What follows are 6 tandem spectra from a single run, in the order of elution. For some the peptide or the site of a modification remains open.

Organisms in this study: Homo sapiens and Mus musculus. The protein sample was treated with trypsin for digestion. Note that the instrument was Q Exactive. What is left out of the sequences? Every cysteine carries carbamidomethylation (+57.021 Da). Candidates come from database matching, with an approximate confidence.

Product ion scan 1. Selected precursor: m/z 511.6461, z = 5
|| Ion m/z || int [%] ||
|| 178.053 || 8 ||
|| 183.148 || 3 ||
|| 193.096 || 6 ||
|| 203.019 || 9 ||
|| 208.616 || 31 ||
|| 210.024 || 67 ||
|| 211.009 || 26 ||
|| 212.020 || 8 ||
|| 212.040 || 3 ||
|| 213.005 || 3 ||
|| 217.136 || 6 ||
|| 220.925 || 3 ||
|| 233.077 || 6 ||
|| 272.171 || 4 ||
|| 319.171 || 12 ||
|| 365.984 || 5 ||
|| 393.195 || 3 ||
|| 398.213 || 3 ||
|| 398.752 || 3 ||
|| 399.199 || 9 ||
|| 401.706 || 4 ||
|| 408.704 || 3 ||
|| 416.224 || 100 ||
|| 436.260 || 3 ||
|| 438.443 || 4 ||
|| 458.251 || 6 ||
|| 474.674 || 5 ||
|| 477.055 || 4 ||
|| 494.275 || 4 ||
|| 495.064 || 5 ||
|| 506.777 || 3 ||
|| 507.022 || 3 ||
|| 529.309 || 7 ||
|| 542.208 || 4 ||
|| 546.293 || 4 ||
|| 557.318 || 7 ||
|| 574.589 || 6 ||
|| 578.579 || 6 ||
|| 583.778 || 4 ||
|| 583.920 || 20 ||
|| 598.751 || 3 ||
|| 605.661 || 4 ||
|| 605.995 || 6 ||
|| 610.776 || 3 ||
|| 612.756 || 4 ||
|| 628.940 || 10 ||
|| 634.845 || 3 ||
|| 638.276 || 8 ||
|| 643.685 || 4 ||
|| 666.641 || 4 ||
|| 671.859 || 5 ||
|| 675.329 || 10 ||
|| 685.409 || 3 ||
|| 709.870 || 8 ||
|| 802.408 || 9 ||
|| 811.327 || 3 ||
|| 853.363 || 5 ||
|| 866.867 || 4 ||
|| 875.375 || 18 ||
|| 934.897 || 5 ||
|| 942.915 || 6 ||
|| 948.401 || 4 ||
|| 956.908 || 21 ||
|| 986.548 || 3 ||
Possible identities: {"KKGLEMDPIDCTPPEYILPGSR and a calcium ion in place of two protons (+37.947 Da), position not fixed by the fragments": "low, 40%"}
Interpreted peaks: y(4) = 416.224; y(4)++ = 208.616; b(16)++ = 956.908; b(15)+++ = 583.920; b(15)++ = 875.375; y(3) = 319.171; b(7) = 802.408; y(4)-NH3 = 399.199; b(16)+++ = 638.276; y(5) = 529.309; y(10)++ = 583.778; b(16)-NH3++ = 948.401; b(7)++ = 401.706; b(15)-NH3++ = 866.867; b(9)++ = 506.777; y(4)-H2O = 398.213; b(7)-NH3++ = 393.195

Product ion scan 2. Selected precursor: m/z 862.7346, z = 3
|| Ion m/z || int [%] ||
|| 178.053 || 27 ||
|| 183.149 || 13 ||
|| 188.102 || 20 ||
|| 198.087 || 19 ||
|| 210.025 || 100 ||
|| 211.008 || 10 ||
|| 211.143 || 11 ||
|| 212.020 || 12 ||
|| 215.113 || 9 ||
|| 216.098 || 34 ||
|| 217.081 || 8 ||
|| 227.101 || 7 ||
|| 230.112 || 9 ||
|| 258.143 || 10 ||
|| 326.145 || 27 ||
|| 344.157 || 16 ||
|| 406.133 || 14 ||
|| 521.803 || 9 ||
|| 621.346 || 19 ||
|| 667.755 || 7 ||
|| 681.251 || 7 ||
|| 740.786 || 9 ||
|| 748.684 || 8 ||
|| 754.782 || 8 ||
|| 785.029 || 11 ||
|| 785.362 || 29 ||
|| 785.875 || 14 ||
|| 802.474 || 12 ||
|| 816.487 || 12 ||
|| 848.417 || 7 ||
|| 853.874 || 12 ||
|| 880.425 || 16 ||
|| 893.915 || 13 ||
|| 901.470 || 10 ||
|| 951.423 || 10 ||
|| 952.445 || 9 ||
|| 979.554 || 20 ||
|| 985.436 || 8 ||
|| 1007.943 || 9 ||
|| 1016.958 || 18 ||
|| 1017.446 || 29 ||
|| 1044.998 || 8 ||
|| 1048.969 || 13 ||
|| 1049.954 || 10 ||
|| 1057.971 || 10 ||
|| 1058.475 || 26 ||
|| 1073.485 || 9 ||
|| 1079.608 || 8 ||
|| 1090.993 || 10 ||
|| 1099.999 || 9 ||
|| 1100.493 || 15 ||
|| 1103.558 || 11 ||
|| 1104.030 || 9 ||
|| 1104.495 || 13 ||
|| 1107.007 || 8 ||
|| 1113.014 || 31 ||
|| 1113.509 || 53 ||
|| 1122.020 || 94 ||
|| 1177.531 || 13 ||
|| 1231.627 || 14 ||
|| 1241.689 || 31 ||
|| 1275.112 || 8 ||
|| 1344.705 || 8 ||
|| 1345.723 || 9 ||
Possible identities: {"NTQPIMDTDGSYFVYSKLNVQK plus a calcium ion in place of two protons (+37.947 Da), site not determined": "low, 40%"}
Interpreted peaks: y(19)++ = 1122.020; y(19)-NH3++ = 1113.509; b(2) = 216.098; y(19)-H2O++ = 1113.014; b(3)-H2O = 326.145; a(2) = 188.102; y(8) = 979.554; b(2)-H2O = 198.087; y(17)++ = 1016.958; b(3) = 344.157; y(15)++ = 893.915; y(20)-NH3++ = 1177.531; y(7) = 816.487; b(18)++ = 1049.954; y(2)-NH3 = 258.143; y(16)++ = 951.423; y(17)-H2O++ = 1007.943; y(18)++ = 1073.485

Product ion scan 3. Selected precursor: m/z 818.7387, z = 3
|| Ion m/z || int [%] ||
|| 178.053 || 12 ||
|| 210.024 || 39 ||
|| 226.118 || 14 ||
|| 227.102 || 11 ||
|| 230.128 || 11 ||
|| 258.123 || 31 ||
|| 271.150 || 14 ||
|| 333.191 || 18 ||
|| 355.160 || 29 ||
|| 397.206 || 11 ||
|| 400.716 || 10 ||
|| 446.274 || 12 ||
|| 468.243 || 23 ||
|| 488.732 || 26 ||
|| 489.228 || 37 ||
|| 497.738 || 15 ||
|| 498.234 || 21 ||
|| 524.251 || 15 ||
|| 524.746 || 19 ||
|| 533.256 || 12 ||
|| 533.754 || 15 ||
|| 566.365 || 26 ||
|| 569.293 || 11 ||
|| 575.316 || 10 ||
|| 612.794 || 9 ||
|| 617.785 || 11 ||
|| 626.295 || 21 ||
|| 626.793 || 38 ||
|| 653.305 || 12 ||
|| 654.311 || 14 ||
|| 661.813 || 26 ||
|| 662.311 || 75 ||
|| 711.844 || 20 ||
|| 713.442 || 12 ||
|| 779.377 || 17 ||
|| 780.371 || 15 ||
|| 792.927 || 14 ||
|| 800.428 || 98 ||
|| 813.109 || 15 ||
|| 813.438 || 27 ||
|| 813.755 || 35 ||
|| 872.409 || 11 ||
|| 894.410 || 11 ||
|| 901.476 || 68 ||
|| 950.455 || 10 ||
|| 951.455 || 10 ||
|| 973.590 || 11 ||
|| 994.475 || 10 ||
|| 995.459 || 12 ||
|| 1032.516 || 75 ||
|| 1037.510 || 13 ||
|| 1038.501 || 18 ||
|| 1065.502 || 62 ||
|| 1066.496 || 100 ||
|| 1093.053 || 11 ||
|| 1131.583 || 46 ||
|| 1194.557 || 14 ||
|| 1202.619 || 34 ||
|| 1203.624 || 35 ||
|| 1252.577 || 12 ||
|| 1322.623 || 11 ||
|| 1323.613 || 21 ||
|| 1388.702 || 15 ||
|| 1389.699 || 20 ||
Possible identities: {"NRPPGAADN(deam)TAWAVMTPQELWK": "low, 60%", "NRPPGAADNTAWAVMTPQELWK at M+1": "very low, 30%"}
Deamidation and a 13C precursor both add about 1 Da.
Interpreted peaks (first sequence): b(11) = 1066.496; y(6) = 800.428; b(13)++ = 662.311; y(8) = 1032.516; y(7) = 901.476; y(9) = 1131.583; b(12)++ = 626.793; b(10)-H2O++ = 489.228; y(10) iso1 = 1203.624; y(10) = 1202.619; int AW = 258.123; int PQE = 355.160; int PQEL = 468.243; b(10)++ = 498.234; b(13) = 1323.613; y(11) iso1 = 1389.699; b(14)++ = 711.844; b(11)-H2O++ = 524.746; y(2) = 333.191; a(11) = 1038.501; b(8) = 779.377; b(11)++ = 533.754; y(11) = 1388.702; b(2) = 271.150; int PQ = 226.118; b(10) = 995.459; b(13)-H2O++ = 653.305; b(12) = 1252.577; y(3) = 446.274; b(9) = 894.410; b(12)-H2O++ = 617.785; int AW-CO = 230.128; y(4) = 575.316; y(6)++ = 400.716

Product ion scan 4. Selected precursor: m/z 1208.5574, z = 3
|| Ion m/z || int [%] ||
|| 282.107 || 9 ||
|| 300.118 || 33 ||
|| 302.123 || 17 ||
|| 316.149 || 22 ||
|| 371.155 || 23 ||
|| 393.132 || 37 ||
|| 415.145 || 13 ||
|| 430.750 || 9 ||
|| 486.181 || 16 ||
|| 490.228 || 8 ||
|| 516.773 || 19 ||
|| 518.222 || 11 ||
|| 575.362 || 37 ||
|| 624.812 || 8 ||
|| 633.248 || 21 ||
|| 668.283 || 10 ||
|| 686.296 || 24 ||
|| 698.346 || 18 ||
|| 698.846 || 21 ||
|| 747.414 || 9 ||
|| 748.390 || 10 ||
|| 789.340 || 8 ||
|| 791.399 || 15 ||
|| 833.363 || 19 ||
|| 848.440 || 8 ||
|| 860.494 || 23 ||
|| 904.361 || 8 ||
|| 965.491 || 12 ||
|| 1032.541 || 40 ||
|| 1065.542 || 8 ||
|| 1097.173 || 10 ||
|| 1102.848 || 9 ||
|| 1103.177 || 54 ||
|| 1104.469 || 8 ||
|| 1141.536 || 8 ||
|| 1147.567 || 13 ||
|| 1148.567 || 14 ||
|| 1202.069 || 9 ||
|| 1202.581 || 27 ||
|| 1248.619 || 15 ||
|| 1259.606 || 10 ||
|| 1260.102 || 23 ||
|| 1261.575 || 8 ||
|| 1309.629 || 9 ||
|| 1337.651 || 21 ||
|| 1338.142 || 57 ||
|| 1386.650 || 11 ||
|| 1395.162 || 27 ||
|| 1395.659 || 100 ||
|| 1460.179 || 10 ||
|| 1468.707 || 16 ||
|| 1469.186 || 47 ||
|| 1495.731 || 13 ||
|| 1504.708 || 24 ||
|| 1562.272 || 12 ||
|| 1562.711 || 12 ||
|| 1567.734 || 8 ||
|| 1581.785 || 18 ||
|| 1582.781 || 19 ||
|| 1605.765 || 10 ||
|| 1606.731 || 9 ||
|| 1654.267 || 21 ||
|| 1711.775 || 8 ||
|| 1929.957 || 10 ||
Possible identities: {"SLDPSDAFN(deam)GVDCNSLSFLSVFTDGDLGDSGKRK at M+2": "low, 45%", "SLDPSDAFNGVDCN(deam)SLSFLSVFTDGDLGDSGKRK at M+2": "low, 45%"}
Interpreted peaks (first sequence): y(13) = 1395.659; y(25)++ iso1 = 1338.142; y(31)+++ iso1 = 1103.177; y(10) = 1032.541; y(5) = 575.362; int DPS = 300.118; y(22)++ iso1 = 1202.581; y(26)++ = 1395.162; b(7) = 686.296; int PSDA = 371.155; y(23)++ iso1 = 1260.102; y(8) = 860.494; b(3) = 316.149; y(25)++ = 1337.651; int PSDAFN(deam) = 633.248; y(13)++ iso1 = 698.846; b(8) = 833.363; y(15) iso1 = 1582.781; y(10)++ = 516.773; y(13)++ = 698.346; y(15) = 1581.785; y(27)++ = 1468.707; y(15)++ = 791.399; y(12) = 1248.619; y(11) iso1 = 1148.567; y(11) = 1147.567; int DPSD = 415.145; y(26)-NH3++ = 1386.650; int PSDAF = 518.222; y(23)++ = 1259.606; b(7)-H2O = 668.283; y(27)-NH3++ = 1460.179; y(7) = 747.414; y(8)++ = 430.750; int DPS-H2O = 282.107; y(22)++ = 1202.069; y(31)+++ = 1102.848; y(12)++ = 624.812; b(11) = 1104.469

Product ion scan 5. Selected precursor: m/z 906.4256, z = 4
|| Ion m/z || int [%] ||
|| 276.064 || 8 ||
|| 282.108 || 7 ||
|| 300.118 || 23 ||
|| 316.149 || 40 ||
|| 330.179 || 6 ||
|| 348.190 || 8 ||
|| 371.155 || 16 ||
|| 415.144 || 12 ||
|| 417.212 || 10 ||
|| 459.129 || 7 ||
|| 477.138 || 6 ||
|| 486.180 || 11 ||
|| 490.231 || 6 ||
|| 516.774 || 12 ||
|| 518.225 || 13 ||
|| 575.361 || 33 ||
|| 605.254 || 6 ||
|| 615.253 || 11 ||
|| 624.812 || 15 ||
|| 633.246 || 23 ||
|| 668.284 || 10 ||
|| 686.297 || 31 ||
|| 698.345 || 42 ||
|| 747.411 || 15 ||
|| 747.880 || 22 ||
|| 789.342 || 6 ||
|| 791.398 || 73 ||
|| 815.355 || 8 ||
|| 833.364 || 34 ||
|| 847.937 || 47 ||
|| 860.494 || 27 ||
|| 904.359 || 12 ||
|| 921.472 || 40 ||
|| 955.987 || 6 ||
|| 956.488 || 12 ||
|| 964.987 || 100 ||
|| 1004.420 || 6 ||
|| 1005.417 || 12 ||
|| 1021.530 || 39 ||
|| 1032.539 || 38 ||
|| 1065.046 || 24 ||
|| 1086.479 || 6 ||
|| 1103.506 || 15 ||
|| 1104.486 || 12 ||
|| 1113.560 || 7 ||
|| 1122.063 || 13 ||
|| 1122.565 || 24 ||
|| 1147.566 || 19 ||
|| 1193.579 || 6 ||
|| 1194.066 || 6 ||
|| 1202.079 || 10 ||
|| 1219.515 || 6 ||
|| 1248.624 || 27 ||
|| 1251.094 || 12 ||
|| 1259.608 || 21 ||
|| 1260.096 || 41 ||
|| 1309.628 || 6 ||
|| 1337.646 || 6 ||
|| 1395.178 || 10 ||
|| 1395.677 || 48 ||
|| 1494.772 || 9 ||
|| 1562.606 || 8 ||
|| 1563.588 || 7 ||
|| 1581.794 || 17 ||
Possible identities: {"SLDPSDAFN(deam)GVDCNSLSFLSVFTDGDLGDSGKRK at M+1": "high, 85%"}
Interpreted peaks: y(18)++ = 964.987; y(15)++ = 791.398; y(13) = 1395.677; y(16)++ = 847.937; y(13)++ = 698.345; y(17)++ = 921.472; b(3) = 316.149; y(19)++ = 1021.530; y(10) = 1032.539; b(8) = 833.364; y(5) = 575.361; b(7) = 686.297; y(8) = 860.494; y(12) = 1248.624; y(20)++ = 1065.046; y(21)++ iso1 = 1122.565; int DPS = 300.118; int PSDAFN(deam) = 633.246; y(14)++ = 747.880; y(23)++ = 1259.608; y(11) = 1147.566; y(15) = 1581.794; int PSDA = 371.155; y(7) = 747.411; y(12)++ = 624.812; y(21)++ = 1122.063; int PSDAF = 518.225; b(11) = 1104.486; y(10)++ = 516.774; y(23)-NH3++ = 1251.094; int DPSD = 415.144; b(10) = 1005.417; y(18)-NH3++ = 956.488; b(6) = 615.253; y(22)++ = 1202.079; b(7)-H2O = 668.284; y(14) = 1494.772; int LSF = 348.190; int DC = 276.064; b(15)-H2O = 1562.606; b(8)-H2O = 815.355; int DPS-H2O = 282.108; y(21)-NH3++ = 1113.560; b(15)-NH3 = 1563.588; int LSF-H2O = 330.179; int DCNS = 477.138; b(11)-H2O = 1086.479; y(18)-H2O++ = 955.987; y(22)-NH3++ = 1193.579; y(25)++ = 1337.646; b(12) = 1219.515

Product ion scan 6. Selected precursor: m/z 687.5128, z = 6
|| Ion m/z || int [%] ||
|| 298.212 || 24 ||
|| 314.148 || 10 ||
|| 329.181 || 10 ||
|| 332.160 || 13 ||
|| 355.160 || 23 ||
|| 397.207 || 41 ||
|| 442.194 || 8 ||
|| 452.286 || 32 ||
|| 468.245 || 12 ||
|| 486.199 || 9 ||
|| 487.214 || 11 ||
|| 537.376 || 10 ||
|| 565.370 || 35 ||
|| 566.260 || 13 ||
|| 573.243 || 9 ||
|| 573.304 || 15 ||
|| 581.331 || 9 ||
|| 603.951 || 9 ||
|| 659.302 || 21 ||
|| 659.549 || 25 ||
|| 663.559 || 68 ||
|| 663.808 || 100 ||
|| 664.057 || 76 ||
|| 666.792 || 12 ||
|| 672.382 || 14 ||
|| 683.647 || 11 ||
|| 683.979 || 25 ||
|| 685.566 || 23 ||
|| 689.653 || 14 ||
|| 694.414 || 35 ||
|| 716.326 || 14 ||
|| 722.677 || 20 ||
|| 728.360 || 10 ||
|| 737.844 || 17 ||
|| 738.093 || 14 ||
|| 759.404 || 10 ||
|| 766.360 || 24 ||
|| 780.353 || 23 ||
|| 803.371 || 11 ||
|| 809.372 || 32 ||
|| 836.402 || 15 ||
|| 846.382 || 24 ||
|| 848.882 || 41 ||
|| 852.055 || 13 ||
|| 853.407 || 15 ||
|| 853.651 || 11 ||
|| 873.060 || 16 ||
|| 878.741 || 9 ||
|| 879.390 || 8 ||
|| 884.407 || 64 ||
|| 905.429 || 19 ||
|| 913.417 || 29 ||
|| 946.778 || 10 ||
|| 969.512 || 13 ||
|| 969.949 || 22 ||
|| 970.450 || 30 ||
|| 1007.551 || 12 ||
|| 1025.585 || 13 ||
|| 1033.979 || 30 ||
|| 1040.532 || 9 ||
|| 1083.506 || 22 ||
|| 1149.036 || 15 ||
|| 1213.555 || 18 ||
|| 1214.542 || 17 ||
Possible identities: {"ILAPGIEPFSLQVSPQEM(ox)VQEIHQVLMDREDTCHR at M+1": "moderate, 75%", "ILAPGIEPFSLQVSP(ox)QEMVQEIHQVLMDREDTCHR at M+1": "very low, 5%"}
Positional isomers that this scan does not fully resolve.
Interpreted peaks (first sequence): int PGIE = 397.207; y(13)++ = 848.882; b(6) = 565.370; b(7) = 694.414; b(5) = 452.286; y(16)++ = 1033.979; y(15)++ iso1 = 970.450; b(3) = 298.212; y(12)++ = 780.353; int PQE = 355.160; y(15)++ = 969.949; y(17)++ = 1083.506; y(17)+++ = 722.677; y(14)++ = 905.429; int PFSLQ = 573.304; y(16)+++ = 689.653; y(11)++ = 716.326; int PFS = 332.160; y(13)+++ = 566.260; b(10)-H2O = 1007.551; y(10)++ = 666.792; y(7)++ = 487.214; int SLQ = 329.181; int PFS-H2O = 314.148; a(6) = 537.376; y(14)+++ = 603.951; int SPQE = 442.194